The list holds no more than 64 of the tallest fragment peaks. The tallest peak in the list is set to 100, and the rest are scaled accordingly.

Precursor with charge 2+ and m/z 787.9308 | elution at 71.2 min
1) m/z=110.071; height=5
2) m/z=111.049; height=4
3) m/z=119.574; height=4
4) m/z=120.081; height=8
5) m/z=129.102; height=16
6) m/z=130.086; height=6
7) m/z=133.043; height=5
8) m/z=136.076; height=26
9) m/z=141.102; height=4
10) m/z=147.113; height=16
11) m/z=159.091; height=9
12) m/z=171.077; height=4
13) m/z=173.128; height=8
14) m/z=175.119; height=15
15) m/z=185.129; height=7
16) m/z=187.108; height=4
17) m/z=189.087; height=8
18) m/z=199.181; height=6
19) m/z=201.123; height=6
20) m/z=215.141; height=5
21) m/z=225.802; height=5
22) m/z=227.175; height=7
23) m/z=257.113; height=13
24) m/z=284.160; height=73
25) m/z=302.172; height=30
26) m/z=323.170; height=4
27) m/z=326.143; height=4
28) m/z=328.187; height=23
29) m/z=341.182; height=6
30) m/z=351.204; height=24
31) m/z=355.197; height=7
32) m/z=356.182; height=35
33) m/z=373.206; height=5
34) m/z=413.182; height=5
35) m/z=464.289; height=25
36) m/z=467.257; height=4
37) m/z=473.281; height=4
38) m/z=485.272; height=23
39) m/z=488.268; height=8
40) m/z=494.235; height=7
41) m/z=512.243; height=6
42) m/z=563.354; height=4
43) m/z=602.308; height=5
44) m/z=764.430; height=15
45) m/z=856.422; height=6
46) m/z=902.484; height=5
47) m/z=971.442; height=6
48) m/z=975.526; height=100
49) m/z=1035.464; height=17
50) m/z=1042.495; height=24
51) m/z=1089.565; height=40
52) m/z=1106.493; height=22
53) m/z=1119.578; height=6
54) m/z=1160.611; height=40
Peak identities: immonium F 120.081, y1-H2O 129.102, y1-NH3 130.086, y1 147.113, b2-H2O 171.077, internal LA 185.129, internal SV 187.108, b2 189.087, internal LL-CO 199.181, internal TL 215.141, internal LL 227.175, b3-H2O 284.160, b3 302.172, y3 351.204, internal PNNS 413.182, y4 464.289, y9++ 488.268, y5 563.354, y7 764.430, y9 975.526, y10 1089.565, y11 1160.611
Possible sequences:
#1 STLLANPNNSVIGFK | secure
Molecular formula: C70H115N19O22; Error: +0.4 ppm; Bonds covered: 10 of 14; Source protein: phosphoribosylformylglycinamidine synthase (LOC101268249, A0A3Q7FPU6); Residues: 386-400; Observed mass: 1573.847 Da

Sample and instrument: Species of origin: Solanum lycopersicum. Sample details: strain: Micro-Tom; material: stamens from 10 mm floral buds. The digesting enzyme was trypsin. Acquisition was done on Q Exactive.